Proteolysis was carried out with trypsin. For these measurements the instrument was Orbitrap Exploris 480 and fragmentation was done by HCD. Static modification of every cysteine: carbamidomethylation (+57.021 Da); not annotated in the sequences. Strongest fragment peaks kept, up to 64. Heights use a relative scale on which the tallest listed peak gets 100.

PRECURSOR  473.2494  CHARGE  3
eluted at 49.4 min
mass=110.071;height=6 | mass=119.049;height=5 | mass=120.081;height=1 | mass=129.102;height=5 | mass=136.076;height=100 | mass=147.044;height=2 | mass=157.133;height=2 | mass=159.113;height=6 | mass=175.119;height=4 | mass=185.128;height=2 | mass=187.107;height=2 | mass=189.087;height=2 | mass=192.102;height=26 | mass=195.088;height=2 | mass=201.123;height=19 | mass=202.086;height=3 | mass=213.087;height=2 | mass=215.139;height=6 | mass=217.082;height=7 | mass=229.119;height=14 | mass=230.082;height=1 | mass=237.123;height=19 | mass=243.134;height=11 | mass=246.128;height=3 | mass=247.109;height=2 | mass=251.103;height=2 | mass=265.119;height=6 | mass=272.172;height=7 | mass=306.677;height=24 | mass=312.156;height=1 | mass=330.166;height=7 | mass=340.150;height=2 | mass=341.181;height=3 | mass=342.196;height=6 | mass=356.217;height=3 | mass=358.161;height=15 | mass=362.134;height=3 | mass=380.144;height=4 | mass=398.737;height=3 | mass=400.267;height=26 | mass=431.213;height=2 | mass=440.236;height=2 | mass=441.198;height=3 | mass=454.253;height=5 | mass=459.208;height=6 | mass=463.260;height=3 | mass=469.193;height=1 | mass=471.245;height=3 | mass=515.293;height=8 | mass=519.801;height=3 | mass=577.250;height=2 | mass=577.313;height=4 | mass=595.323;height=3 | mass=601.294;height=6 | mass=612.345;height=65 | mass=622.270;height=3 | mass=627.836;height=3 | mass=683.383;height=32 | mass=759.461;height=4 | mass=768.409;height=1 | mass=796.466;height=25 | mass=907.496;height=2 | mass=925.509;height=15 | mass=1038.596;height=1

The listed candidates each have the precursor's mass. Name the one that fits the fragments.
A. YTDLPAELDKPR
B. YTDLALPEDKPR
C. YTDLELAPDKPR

The peptide is YTDLELAPDKPR (C).

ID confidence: near certain, 99%
Peak assignments:
ion	m/z
imm. Y	136.076
LA-CO internal	157.133
y1	175.119
LA internal	185.128
TD-CO internal	189.087
DL-CO internal	201.123
PD internal	213.087
LE-CO internal	215.139
TD internal	217.082
DL internal	229.119
a2	237.123
LE internal	243.134
b2-H2O	247.109
b2	265.119
y2	272.172
y5 2+	306.677
TDL-H2O internal	312.156
TDL internal	330.166
DLE-H2O internal	340.150
PDK internal	341.181
y6 2+	342.196
LEL internal	356.217
DLE internal	358.161
b3-H2O	362.134
b3	380.144
y7 2+	398.737
y3	400.267
y8-H2O 2+	454.253
TDLE internal	459.208
y8 2+	463.260
DLEL internal	471.245
y4	515.293
y9 2+	519.801
y10 2+	577.313
y5-NH3	595.323
y5	612.345
b5	622.270
y11 2+	627.836
y6	683.383
y7	796.466
y8-H2O	907.496
y8	925.509
y9	1038.596